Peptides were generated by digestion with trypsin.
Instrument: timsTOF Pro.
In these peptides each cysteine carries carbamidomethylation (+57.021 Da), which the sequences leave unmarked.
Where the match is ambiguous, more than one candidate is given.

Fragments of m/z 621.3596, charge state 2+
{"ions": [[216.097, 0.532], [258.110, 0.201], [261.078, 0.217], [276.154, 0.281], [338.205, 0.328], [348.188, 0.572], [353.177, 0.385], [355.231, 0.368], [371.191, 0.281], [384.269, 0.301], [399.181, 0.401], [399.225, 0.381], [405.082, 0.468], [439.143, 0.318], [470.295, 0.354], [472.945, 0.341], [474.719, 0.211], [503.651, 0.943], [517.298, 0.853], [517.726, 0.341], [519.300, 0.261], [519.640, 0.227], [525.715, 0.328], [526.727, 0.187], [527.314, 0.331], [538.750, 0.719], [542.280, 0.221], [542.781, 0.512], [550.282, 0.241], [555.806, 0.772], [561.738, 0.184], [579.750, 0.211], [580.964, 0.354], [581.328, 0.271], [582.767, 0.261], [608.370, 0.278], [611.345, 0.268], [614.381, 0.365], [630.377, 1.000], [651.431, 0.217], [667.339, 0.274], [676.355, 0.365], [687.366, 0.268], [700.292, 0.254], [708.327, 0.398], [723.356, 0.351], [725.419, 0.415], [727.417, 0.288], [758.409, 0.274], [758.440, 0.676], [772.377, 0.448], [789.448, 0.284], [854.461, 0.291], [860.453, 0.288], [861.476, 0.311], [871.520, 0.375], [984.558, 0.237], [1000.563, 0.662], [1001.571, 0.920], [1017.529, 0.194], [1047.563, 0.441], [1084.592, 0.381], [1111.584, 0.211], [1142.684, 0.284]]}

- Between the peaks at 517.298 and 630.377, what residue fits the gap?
  The separation is 113.079, consistent with leucine or isoleucine (L/I) at residue mass 113.084.

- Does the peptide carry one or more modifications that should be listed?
  No modification to report.

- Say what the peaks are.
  {"276.154": "y2", "353.177": "b3-H2O", "355.231": "internal LQL", "371.191": "b3", "517.298": "y4", "555.806": "y9-H2O^2", "630.377": "y5", "725.419": "b6", "758.440": "y6", "871.520": "y7", "1000.563": "y8", "1111.584": "y9-NH3"}

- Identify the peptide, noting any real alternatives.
  LQELQLQLEK (99%)